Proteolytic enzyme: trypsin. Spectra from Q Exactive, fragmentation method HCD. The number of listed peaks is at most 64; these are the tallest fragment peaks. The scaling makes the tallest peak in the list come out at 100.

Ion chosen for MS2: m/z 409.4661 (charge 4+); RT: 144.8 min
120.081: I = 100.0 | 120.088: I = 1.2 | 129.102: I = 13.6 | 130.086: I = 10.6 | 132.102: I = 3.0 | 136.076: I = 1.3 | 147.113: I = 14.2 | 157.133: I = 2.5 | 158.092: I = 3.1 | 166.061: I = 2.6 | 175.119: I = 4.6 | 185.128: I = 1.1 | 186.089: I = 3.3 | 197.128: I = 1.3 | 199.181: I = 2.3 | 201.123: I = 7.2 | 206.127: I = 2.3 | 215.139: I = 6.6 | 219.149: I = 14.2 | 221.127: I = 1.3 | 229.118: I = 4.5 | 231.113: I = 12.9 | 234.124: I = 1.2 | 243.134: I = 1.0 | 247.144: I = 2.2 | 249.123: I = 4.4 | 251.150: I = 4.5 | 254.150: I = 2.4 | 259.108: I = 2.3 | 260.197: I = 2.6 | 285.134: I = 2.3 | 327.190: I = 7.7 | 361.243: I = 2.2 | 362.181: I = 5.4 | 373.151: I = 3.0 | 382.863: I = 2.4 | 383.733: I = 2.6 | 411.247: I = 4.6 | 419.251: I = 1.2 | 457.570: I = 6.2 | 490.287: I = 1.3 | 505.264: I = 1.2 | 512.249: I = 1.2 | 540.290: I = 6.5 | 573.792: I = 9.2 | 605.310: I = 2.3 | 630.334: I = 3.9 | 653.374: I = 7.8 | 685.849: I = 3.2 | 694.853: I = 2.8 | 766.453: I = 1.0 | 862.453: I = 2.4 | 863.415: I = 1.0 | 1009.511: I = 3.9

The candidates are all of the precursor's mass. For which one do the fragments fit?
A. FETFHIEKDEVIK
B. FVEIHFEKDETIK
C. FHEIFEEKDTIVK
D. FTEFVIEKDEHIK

Chosen: B (FVEIHFEKDETIK). Per candidate, the matched b and y ions number 2 for A, 13 for B, 2 for C and 3 for D.

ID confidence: very high, 99%
Peak assignments: imm(F) (120.08) | y1-H2O (129.10) | y1-NH3 (130.09) | y1 (147.11) | int TI-H2O (197.13) | int VE-CO (201.12) | int TI (215.14) | a2 (219.15) | int VE (229.12) | int EI (243.13) | b2 (247.14) | int IH (251.15) | y2 (260.20) | int HF (285.13) | y3 (361.24) | y9+++ (382.86) | y4 (490.29) | y8++ (505.26) | y9++ (573.79) | y5 (605.31) | y10++ (630.33) | y11-H2O++ (685.85) | y11++ (694.85) | y7 (862.45) | y8 (1009.51)
Probable second peptide in the scan: EFNAIIEHVR (3+), giving y1 (175.12) | y3 (411.25) | y4 (540.29) | y5 (653.37) | y6 (766.45)